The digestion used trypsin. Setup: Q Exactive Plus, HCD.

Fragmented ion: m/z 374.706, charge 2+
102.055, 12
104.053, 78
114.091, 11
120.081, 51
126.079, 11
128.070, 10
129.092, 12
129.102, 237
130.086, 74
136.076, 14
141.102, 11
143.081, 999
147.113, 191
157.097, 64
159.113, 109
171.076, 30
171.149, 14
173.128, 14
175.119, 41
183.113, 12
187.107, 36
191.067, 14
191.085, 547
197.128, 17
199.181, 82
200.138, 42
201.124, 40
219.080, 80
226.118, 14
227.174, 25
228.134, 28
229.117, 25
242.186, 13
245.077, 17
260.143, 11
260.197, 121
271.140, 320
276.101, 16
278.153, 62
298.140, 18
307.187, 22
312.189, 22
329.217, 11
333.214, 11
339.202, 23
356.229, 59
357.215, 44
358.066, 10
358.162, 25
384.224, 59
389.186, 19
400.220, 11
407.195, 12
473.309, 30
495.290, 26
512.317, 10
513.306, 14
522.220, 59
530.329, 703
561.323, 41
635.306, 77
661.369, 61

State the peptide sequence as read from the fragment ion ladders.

The precursor's neutral mass is 747.397 Da, given m/z 374.706 and charge 2+.

From the C-terminus, the y series, with water plus one proton (19.018) as its origin:
y1 147.113: +128.095 = K
y2 260.197: +113.084 = L/I
y4 473.309: +213.112 = a mass that would fit G + R, or N + V
y5 530.329: +57.020 = G
y6 661.369: +131.040 = M
Last y ion to whole peptide (MH+): 87.04 = S

b series read N-terminus first; origin at a proton (1.007):
b2 219.080: +218.073 = a mass that would fit A + M(+15.99), or M + S
b3 276.101: +57.021 = G

That gives SMG(213.112 Da)LK; these steps do not settle the rest. Each L may be isoleucine.

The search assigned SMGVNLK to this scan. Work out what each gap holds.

The gap of 213.112 is VN, calculated 213.111.
Whole peptide: calculated 747.395 Da, measured 747.397.

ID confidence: highly likely
Matched peaks: Imm-M (104.053) | y1-H2O (129.102) | y1-NH3 (130.086) | y1 (147.113) | int(GV) (157.097) | a2 (191.085) | int(NL-CO) (200.138) | b2 (219.080) | int(NL) (228.134) | y2-H2O (242.186) | y2 (260.197) | int(GVN) (271.140) | b3 (276.101) | y3-H2O (356.229) | y3-NH3 (357.215) | int(GVNL) (384.224) | y4 (473.309) | y5-NH3 (513.306) | y5 (530.329) | y6 (661.369)